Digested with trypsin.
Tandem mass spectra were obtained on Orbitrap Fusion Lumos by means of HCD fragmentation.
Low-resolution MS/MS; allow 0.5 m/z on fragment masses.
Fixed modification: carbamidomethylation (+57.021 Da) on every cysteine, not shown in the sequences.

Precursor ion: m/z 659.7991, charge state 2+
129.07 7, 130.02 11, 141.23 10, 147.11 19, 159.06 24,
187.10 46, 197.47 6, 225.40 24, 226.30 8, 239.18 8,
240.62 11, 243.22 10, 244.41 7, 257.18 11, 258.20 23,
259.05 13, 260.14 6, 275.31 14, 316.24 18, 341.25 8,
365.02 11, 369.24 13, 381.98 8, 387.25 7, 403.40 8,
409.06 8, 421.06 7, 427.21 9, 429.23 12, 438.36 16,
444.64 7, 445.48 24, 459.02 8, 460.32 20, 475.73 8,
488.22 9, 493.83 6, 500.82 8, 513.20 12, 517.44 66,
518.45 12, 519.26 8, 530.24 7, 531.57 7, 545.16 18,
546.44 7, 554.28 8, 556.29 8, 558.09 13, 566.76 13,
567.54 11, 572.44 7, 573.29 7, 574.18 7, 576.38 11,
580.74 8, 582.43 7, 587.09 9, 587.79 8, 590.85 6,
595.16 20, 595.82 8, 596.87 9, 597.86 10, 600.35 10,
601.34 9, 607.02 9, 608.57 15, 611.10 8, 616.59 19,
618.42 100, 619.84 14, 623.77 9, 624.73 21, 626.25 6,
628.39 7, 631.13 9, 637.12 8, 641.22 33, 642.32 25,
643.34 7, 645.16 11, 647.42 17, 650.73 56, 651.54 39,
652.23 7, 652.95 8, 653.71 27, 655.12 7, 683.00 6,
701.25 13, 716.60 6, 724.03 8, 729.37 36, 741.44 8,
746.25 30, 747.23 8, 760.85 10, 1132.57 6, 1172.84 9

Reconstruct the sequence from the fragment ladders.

Precursor m/z 659.7991, charge 2+, neutral mass 1317.584 Da.

Stepping through the y ions from the C-terminus, beginning from water plus a proton (19.018):
y1 147.11: +128.09 = K/Q
y2 275.31: +128.20 = K/Q
y3 403.40: +128.09 = K/Q
y4 460.32: +56.92 = G
y5 517.44: +57.12 = G
y6 618.42: +100.98 = T
y7 746.25: +127.83 = K/Q
y? 1132.57: +386.32 = a gap of unknown composition
Spacing between the final y ion and MH+: 186.02 = a gap that fits W, or A + D, or E + G, or S + V (order open)

b ladder, starting at 1.007 for a proton, read from the N-terminus:
b? 187.10: +186.09 = a gap that fits W, or A + D, or E + G, or S + V (order open)
b? 316.24: +129.14 = E
b? 701.25: +385.01 = a gap of unknown composition

The complement of y 746.25 lies 257.11 from b 316.24: a gap that fits A + W, or C(+57.02) + P, or E + K/Q, or R + T (order open)

From these steps alone: <gap 186.09>E<gap 257.11>(K/Q)TGG(K/Q)(K/Q)(K/Q).

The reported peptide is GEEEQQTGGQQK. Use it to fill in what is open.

186.09 Da is GE, whose residues add up to 186.064.
257.11 Da is EQ, whose residues add up to 257.101.
Calculated mass 1317.580 Da; observed 1317.584 Da.

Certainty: very strong
Marked peaks:
147.11,y1
159.06,a2
187.10,b2
257.18,y2-H2O
258.20,y2-NH3
275.31,y2
316.24,b3
403.40,y3
427.21,b4-H2O
460.32,y4
517.44,y5
518.45,y5 13C
545.16,a5
556.29,b5-NH3
600.35,y6-H2O
618.42,y6
650.73,precursor-H2O^2
701.25,b6
746.25,y7
747.23,y7 13C
1132.57,y10